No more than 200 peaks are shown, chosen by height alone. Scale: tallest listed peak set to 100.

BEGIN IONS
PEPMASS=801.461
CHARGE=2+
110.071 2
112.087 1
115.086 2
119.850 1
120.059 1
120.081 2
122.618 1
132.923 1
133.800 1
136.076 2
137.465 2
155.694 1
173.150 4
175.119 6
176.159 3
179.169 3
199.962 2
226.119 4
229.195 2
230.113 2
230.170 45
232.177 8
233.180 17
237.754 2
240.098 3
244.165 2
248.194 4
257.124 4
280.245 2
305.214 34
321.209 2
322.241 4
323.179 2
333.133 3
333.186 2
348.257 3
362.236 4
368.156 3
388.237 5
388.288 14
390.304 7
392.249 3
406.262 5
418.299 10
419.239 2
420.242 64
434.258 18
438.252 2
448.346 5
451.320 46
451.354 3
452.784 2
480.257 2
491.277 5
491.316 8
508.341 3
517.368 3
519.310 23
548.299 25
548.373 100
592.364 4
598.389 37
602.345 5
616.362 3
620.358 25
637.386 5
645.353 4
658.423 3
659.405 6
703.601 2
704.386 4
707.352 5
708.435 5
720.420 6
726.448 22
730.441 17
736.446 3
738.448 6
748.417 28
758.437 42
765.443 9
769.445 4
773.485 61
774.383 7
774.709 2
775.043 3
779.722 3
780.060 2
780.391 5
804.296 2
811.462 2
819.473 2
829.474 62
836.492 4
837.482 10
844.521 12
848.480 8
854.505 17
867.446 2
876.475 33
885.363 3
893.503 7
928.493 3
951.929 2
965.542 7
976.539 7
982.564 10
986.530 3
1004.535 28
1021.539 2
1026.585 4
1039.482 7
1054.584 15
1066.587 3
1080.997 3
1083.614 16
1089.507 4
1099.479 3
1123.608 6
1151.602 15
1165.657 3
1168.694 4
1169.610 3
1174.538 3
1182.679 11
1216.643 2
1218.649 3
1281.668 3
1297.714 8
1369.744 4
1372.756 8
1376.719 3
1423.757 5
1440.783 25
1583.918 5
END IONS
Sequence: [+304.2071]-DVTQQQFK[+304.2071]
Confidence: 99%
Modifications: a TMTpro tag on the N-terminus and a TMTpro tag on K8 | Share of listed intensity explained: 39% | Cleavages seen: 7 of 7 | Protein: Proteasome activator complex subunit 4 (Psme4, Q5SSW2) | Location: 1018-1025 | Organism: Mus musculus | Order not fixed by the main ion series: none
Identified fragments: 120.081: immonium F | 305.214: intact tag | 392.249: a1 | 419.239: y4-NH3^2+ | 420.242: b1 | 451.320: y1 | 491.316: a2 | 519.310: b2 | 592.364: a3 | 598.389: y2 | 602.345: b3-H2O | 620.358: b3 | 708.435: y3-H2O | 720.420: a4 | 726.448: y3 | 748.417: b4 | 836.492: y4-H2O | 837.482: y4-NH3 | 848.480: a5 | 854.505: y4 | 876.475: b5 | 965.542: y5-NH3 | 976.539: a6 | 982.564: y5 | 986.530: b6-H2O | 1004.535: b6 | 1066.587: y6-NH3 | 1083.614: y6 | 1123.608: a7 | 1151.602: b7 | 1165.657: y7-NH3 | 1182.679: y7

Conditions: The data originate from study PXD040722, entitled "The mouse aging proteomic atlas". The material is from Mus musculus. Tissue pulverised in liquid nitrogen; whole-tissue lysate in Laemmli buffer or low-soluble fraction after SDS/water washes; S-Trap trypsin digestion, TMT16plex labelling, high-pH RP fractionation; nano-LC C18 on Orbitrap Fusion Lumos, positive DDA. Sample conditions: strain: C57BL/6J; genotype: wild type; mixed in run: ages 6, 15, 24 and 30 months. The digesting enzyme was trypsin. Run on Orbitrap Fusion Lumos.